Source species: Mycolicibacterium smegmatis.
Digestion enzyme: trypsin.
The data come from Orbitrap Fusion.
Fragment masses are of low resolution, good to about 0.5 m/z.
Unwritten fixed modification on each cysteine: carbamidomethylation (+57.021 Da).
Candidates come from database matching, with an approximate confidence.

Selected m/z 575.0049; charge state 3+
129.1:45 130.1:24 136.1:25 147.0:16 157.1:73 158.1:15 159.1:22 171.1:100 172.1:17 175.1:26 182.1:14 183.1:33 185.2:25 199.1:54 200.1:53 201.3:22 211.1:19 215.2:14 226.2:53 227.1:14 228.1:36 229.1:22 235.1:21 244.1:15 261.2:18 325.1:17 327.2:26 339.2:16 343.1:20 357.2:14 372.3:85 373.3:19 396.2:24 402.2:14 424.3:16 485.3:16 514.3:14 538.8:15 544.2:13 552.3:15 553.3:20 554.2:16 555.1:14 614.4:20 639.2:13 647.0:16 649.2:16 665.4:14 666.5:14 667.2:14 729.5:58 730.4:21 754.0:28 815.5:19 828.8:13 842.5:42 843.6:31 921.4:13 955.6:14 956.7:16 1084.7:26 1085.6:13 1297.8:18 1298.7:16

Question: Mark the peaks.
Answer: 147.0 [y1 +K], 372.3 [y3 +PK], 485.3 [y4 +L], 614.4 [y5 +E], 729.5 [y6 +D], 842.5 [y7 +L], 955.6 [y8 +I], 1084.7 [y9 +E], 1297.8 [y12 +GGV], 199.1 [b2 +VV], 327.2 [b3 +Q], 129.1 [y1-H2O], 754.0 [y14-H2O++], 171.1 [a2], 373.3 [y3 13C], 730.4 [y6 13C], 1085.6 [y9 13C], 1298.7 [y12 13C]

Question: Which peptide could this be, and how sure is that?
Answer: VVQVGGVEILDELPKK
Assignment confidence: 0.98
Other contenders: none close

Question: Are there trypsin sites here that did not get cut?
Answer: Number missed: 1, directly after K15.